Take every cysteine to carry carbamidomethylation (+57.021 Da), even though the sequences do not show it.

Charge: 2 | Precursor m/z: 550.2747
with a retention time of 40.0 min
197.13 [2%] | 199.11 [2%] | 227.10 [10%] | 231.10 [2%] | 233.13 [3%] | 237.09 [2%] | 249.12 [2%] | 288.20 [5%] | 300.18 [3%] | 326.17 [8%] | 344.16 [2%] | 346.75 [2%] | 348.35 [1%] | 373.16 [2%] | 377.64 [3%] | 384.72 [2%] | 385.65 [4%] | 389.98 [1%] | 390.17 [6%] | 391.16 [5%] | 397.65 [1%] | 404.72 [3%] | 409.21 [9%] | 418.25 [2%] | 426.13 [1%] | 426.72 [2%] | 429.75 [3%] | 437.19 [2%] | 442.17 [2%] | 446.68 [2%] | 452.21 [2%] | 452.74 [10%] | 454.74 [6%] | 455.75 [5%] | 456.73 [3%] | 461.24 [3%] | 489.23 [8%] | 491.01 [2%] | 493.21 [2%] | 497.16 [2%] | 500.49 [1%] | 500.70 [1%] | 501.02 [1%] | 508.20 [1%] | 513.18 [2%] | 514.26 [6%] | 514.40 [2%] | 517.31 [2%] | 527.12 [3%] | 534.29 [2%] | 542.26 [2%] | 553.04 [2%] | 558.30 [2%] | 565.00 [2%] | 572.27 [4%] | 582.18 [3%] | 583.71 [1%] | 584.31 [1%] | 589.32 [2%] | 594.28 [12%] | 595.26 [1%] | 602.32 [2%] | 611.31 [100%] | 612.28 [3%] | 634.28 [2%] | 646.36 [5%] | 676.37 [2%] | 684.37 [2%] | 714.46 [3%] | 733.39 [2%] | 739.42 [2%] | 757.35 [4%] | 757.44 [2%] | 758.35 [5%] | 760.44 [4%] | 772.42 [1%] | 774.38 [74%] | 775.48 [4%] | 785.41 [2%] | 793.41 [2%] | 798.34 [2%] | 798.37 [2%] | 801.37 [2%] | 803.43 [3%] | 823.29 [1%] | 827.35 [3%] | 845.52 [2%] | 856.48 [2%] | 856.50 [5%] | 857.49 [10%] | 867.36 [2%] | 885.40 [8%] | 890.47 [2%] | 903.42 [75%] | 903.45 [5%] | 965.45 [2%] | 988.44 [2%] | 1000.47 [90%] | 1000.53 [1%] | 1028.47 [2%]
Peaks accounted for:
- 288.20: y2
- 514.26: y4
- 611.31: y5
- 774.38: y6
- 903.42: y7
- 452.21: y7++
- 1000.47: y8
- 197.13: b2
- 326.17: b3
- 249.12: y4-NH3++
- 594.28: y5-NH3
- 757.35: y6-NH3
- 885.40: y7-H2O
- 227.10: int. PE
- 390.17: int. PEY
Suggested sequence: VPEYPD[Dehydrated]ELR
Certainty: 65%
Other contenders: VPEYPDE[Dehydrated]LR - 25%
Protein's organism: Bos taurus
Precursor neutral mass: 1098.535 Da

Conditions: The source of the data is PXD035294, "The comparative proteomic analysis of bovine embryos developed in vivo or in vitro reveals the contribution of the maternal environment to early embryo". Source species: Bos taurus. Proteins were proteolysed with trypsin. The instrument used was timsTOF.